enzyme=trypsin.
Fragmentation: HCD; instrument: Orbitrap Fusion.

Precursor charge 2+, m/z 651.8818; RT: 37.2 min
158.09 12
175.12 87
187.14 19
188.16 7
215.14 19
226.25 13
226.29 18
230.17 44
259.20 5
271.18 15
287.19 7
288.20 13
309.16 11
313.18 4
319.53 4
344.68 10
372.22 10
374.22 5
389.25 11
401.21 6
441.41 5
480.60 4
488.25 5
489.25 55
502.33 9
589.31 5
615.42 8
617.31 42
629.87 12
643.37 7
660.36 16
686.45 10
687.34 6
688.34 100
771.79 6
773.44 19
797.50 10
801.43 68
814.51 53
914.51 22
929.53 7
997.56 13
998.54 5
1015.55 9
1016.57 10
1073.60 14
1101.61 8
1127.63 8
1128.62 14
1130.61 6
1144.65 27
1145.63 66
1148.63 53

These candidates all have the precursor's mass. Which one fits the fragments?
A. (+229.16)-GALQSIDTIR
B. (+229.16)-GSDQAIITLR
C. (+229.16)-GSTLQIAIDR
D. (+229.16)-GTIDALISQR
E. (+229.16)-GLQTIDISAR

Candidate B. Ion matches (b and y): 8 for A, 17 for B, 6 for C, 4 for D and 4 for E.

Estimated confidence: 99%
Peak annotations: y1-NH3 = 158.09, y1 = 175.12, internal IT-CO = 187.14, internal IT = 215.14, whole tag = 230.17, a1 = 259.20, y2-NH3 = 271.18, b1 = 287.19, y2 = 288.20, internal QAI = 313.18, y3-NH3 = 372.22, b2 = 374.22, y3 = 389.25, b3 = 489.25, y4 = 502.33, y5 = 615.42, b4 = 617.31, parent-NH3²⁺ = 643.37, y6 = 686.45, b5 = 688.34, a6 = 773.44, b6 = 801.43, y7 = 814.51, b7 = 914.51, y8 = 929.53, b8-H2O = 997.56, b8-NH3 = 998.54, b8 = 1015.55, y9 = 1016.57